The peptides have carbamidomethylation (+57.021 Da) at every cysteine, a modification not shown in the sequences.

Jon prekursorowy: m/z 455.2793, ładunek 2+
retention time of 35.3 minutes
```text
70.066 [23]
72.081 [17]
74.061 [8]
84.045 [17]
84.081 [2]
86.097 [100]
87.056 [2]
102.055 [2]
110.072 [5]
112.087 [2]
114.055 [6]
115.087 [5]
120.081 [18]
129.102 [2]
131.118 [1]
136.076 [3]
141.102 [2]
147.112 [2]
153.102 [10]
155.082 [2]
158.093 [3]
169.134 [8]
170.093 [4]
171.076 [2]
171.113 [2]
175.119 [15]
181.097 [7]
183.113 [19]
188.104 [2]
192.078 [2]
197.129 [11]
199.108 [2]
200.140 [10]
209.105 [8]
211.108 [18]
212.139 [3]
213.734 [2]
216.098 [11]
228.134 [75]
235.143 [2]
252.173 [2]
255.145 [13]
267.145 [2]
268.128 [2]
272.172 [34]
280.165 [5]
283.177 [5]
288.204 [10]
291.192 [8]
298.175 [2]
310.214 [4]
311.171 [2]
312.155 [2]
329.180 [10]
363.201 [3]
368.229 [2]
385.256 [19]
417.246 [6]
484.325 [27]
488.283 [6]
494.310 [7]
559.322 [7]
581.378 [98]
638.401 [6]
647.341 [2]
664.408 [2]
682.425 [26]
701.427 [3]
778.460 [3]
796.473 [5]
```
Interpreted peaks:
70.066 → Imm-P
72.081 → Imm-V
74.061 → Imm-T
86.097 → Imm-L/I
87.056 → Imm-N
112.087 → Imm-R-NH3
158.093 → y1-NH3
169.134 → internal PV-CO
171.113 → internal TP-CO
175.119 → y1
181.097 → internal TP-H2O
188.104 → internal NT-CO
197.129 → internal PV
199.108 → internal TP
200.140 → a2
211.108 → b2-NH3
216.098 → internal NT
228.134 → b2
255.145 → y2-NH3
272.172 → y2
280.165 → internal TPV-H2O
291.192 → y5 2+
298.175 → internal TPV
310.214 → internal PVI
311.171 → b3-H2O
312.155 → b3-NH3
329.180 → b3
368.229 → y3-NH3
385.256 → y3
484.325 → y4
581.378 → y5
682.425 → y6
778.460 → y7-H2O
796.473 → y7
Candidates:
* LNTPVIPR, probability 99%
Modified residues: none; Intensity explained: 76%; Stretches of unproven order: none

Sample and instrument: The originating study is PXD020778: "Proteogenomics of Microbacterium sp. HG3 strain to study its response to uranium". Organism of origin: Microbacterium sp. The sample: strain: HG3. Proteins were cut into peptides with trypsin. Spectra from Q Exactive HF.